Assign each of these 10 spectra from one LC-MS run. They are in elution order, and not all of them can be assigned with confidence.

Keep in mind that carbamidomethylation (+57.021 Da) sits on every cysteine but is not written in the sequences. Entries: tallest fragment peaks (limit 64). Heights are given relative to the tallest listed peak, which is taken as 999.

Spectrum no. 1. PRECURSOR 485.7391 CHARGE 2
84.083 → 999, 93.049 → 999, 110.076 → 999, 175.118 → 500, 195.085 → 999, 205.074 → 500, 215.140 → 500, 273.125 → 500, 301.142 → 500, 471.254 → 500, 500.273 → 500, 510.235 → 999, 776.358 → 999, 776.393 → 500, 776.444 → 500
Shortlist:
1. GHFEPIDR: 0.90
Chemical formula: C43H63N13O13 | Calculated monoisotopic mass: 969.4668 Da | Precursor mass error: -3.3 ppm | Matched intensity: 29%
What each peak is: 175.118 -> y1 | 195.085 -> b2 | 273.125 -> y2-NH3 | 500.273 -> y4 | 776.393 -> y6

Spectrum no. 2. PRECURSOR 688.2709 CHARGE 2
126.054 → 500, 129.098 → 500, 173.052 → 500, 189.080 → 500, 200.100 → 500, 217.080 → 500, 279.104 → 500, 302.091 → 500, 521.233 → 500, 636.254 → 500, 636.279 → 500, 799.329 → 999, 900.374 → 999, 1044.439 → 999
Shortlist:
1. DTDGSTYDVCSR: 0.99
Chemical formula: C53H82N16O25S | Calculated monoisotopic mass: 1374.5358 Da | Precursor mass error: -6.2 ppm | Matched intensity: 65%
What each peak is: 173.052 -> int DG | 189.080 -> a2 | 217.080 -> b2 | 521.233 -> y4 | 636.279 -> y5 | 799.329 -> y6 | 900.374 -> y7 | 1044.439 -> y9

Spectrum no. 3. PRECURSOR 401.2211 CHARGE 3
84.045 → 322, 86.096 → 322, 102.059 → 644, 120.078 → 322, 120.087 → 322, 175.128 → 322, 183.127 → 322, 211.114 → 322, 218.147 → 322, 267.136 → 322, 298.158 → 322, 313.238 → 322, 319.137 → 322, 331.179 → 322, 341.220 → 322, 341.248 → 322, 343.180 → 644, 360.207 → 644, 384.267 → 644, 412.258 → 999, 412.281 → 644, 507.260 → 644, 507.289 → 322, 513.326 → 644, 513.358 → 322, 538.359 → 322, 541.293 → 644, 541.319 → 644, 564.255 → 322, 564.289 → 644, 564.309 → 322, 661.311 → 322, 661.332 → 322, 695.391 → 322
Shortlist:
1. RAIAEPGFNAR: 0.99
Chemical formula: C52H84N18O15 | Calculated monoisotopic mass: 1200.6364 Da | Precursor mass error: +4.3 ppm | Matched intensity: 54%
What each peak is: 84.045 -> immonium E-H2O | 86.096 -> immonium L/I | 120.078 -> immonium F | 211.114 -> b2-NH3 | 313.238 -> a3 | 319.137 -> int GFN | 331.179 -> y6 2+ | 341.220 -> b3 | 343.180 -> y3-NH3 | 360.207 -> y3 | 384.267 -> a4 | 412.258 -> b4 | 507.260 -> y4 | 541.319 -> b5 | 564.289 -> y5 | 661.332 -> y6 | 695.391 -> b7

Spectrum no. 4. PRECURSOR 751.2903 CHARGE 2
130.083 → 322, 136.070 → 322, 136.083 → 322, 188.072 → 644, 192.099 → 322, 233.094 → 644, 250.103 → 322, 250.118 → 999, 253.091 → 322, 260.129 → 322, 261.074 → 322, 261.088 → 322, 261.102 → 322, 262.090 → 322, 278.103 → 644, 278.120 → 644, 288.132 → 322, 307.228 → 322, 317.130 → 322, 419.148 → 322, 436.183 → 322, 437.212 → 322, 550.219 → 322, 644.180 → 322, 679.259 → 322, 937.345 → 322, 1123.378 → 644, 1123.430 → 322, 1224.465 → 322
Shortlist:
1. NYTWEEENCEK: 0.99
Chemical formula: C63H88N16O25S | Calculated monoisotopic mass: 1500.5827 Da | Precursor mass error: -11.1 ppm | Matched intensity: 39%
What each peak is: 130.083 -> y1-NH3 | 250.118 -> a2 | 261.088 -> b2-NH3 | 278.120 -> b2 | 419.148 -> y3-NH3 | 436.183 -> y3 | 550.219 -> y4 | 679.259 -> y5 | 937.345 -> y7 | 1123.430 -> y8 | 1224.465 -> y9

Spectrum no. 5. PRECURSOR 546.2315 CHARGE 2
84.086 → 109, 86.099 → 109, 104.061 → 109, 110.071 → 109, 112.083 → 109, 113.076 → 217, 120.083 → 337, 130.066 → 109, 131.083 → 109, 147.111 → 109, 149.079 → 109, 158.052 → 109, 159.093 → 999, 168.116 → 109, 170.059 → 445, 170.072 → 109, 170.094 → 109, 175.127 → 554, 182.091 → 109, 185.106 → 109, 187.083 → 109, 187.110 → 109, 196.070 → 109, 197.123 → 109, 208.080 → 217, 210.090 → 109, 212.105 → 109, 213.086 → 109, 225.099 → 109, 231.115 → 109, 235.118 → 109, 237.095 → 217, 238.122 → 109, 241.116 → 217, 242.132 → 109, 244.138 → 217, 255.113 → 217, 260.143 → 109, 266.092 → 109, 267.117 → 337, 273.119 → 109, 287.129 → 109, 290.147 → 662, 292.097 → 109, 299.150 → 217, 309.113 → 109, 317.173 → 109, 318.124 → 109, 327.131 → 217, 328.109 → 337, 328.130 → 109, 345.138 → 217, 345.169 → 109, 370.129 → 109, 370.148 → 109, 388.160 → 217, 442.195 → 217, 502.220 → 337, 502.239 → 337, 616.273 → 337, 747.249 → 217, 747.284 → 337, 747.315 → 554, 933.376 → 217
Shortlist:
1. GTWMNPDDR: 0.99
Chemical formula: C45H66N14O16S | Calculated monoisotopic mass: 1090.4502 Da | Precursor mass error: -1.6 ppm | Matched intensity: 32%
What each peak is: 131.083 -> a2 | 159.093 -> immonium W | 273.119 -> y2-NH3 | 290.147 -> y2 | 317.173 -> a3 | 327.131 -> int NPD | 328.130 -> int NPD M+1 | 345.169 -> b3 | 388.160 -> y3-NH3 | 502.220 -> y4 | 616.273 -> y5 | 747.315 -> y6 | 933.376 -> y7

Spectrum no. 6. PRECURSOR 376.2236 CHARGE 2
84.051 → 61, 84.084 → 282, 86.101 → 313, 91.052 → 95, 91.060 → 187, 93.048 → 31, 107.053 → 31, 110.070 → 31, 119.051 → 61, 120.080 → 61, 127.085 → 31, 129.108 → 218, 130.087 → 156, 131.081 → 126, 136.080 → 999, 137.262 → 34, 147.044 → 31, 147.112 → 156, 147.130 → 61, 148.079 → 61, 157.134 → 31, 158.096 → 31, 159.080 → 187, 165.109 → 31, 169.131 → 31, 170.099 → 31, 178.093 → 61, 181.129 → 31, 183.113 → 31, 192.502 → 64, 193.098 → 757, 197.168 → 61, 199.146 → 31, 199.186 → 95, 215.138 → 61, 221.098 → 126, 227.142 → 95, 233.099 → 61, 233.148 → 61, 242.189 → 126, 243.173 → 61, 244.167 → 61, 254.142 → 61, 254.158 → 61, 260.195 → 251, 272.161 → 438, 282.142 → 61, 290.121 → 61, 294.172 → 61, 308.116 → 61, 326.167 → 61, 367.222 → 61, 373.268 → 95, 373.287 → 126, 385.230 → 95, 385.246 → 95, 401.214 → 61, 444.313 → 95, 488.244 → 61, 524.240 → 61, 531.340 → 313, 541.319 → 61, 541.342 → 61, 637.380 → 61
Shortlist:
1. GYSALLK: 0.90
Chemical formula: C35H58N8O10 | Calculated monoisotopic mass: 750.4276 Da | Precursor mass error: +6.7 ppm | Matched intensity: 38% | Organism: Helicobacter pylori
What each peak is: 130.087 -> y1-NH3 | 147.112 -> y1 | 193.098 -> a2 | 221.098 -> b2 | 242.189 -> y2-H2O | 243.173 -> y2-NH3 | 260.195 -> y2 | 272.161 -> int SAL | 290.121 -> b3-H2O | 308.116 -> b3 | 367.222 -> p-H2O 2+ | 373.287 -> y3 | 385.246 -> int SALL | 444.313 -> y4 | 531.340 -> y5

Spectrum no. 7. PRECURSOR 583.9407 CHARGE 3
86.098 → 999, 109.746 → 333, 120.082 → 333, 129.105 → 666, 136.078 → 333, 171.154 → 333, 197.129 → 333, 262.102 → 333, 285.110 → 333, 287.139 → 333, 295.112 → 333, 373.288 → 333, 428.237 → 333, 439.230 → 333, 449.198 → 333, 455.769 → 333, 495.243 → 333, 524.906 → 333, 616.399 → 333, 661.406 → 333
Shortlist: unassigned

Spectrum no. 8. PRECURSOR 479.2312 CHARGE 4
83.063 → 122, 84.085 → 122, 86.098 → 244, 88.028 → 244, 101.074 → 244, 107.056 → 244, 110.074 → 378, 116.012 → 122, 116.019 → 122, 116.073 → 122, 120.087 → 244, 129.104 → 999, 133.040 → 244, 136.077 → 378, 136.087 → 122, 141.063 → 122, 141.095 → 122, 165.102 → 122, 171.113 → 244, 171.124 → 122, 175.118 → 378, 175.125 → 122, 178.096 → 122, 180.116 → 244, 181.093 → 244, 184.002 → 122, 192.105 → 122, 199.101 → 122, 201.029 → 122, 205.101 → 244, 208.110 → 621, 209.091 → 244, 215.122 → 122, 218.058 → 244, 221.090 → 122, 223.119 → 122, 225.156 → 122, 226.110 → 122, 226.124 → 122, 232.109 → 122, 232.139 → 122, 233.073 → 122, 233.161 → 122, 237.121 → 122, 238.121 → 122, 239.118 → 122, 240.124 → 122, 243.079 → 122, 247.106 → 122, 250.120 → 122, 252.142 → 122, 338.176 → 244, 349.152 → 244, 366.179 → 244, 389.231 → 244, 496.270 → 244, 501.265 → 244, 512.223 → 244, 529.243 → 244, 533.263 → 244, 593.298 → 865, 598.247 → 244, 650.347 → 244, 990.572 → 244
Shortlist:
1. QPASYCGCVGLKPTYGR: 0.90
Chemical formula: C82H128N24O25S2 | Calculated monoisotopic mass: 1912.8924 Da | Precursor mass error: +1.7 ppm | Matched intensity: 31% | Organism: Helicobacter pylori
What each peak is: 86.098 -> immonium L/I | 101.074 -> a1 | 133.040 -> immonium C(cam) | 136.077 -> immonium Y | 175.118 -> y1 | 208.110 -> b2-H2O | 209.091 -> b2-NH3 | 226.124 -> b2 | 232.139 -> y2 | 366.179 -> b4-H2O | 529.243 -> b5-H2O | 593.298 -> y5 | 990.572 -> y9

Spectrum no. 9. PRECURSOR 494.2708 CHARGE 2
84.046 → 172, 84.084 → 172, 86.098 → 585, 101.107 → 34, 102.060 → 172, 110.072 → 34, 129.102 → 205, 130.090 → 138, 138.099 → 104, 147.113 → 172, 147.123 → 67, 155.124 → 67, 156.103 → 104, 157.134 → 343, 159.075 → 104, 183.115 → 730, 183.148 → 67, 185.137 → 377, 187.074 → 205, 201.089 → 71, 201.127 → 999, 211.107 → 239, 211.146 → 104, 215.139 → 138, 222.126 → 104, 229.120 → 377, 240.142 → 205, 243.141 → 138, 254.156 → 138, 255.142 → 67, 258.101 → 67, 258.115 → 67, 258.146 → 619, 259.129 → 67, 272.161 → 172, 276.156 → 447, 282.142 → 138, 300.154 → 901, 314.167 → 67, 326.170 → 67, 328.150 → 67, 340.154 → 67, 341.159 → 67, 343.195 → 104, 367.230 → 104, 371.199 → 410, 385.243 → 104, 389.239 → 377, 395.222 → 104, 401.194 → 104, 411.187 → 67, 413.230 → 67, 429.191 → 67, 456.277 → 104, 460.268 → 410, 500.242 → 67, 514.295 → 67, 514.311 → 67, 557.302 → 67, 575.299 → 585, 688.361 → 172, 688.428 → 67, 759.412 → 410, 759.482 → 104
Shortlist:
1. EVALDAIEK: 0.99
Chemical formula: C43H74N10O16 | Calculated monoisotopic mass: 986.5284 Da | Precursor mass error: -1.4 ppm | Matched intensity: 66% | Organism: Helicobacter pylori
What each peak is: 84.046 -> immonium E-H2O | 86.098 -> immonium L/I | 101.107 -> immonium K | 129.102 -> y1-H2O | 130.090 -> y1-NH3 | 147.113 -> y1 | 159.075 -> int DA-CO | 187.074 -> int DA | 201.127 -> a2 | 211.107 -> b2-H2O | 222.126 -> y4-NH3 2+ | 229.120 -> b2 | 258.146 -> y2-H2O | 259.129 -> y2-NH3 | 272.161 -> a3 | 276.156 -> y2 | 282.142 -> b3-H2O | 300.154 -> b3 | 314.167 -> int AIE | 371.199 -> y7-H2O 2+ | 385.243 -> a4 | 389.239 -> y3 | 395.222 -> b4-H2O | 413.230 -> b4 | 429.191 -> int DAIE | 460.268 -> y4 | 557.302 -> y5-H2O | 575.299 -> y5 | 688.361 -> y6 | 759.412 -> y7

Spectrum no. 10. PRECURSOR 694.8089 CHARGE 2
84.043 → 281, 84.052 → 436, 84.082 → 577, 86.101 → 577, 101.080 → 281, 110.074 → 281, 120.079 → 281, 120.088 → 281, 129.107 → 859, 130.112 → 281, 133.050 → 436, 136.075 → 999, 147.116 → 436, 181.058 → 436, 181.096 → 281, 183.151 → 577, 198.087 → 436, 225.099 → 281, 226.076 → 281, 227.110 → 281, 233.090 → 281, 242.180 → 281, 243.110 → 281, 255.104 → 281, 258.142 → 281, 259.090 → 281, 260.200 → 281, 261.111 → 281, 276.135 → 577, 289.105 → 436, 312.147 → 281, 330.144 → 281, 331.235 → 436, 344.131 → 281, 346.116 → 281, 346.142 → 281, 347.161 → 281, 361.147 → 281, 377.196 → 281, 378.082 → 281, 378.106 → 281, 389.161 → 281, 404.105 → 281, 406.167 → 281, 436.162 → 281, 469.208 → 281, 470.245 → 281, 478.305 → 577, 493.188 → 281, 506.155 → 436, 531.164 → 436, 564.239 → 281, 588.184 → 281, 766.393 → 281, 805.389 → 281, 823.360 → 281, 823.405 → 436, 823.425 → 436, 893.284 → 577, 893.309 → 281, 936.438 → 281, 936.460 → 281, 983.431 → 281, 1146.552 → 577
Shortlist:
1. QNYCGCQFALK: 0.99
Chemical formula: C59H89N17O18S2 | Calculated monoisotopic mass: 1387.6013 Da | Precursor mass error: +1.4 ppm | Matched intensity: 36% | Organism: Helicobacter pylori
What each peak is: 84.043 -> immonium Q-NH3 | 84.082 -> immonium K-NH3 | 120.079 -> immonium F | 136.075 -> immonium Y | 147.116 -> y1 | 225.099 -> b2-H2O | 226.076 -> b2-NH3 | 243.110 -> b2 | 260.200 -> y2 | 331.235 -> y3 | 346.116 -> int GCQ | 389.161 -> b3-NH3 | 406.167 -> b3 | 436.162 -> int CQF | 478.305 -> y4 | 493.188 -> int GCQF | 506.155 -> int CGCQ | 766.393 -> y6 | 823.405 -> y7 | 893.309 -> b7-H2O | 983.431 -> y8 | 1146.552 -> y9

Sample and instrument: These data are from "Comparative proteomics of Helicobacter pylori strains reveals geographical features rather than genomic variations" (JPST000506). The protease used was trypsin.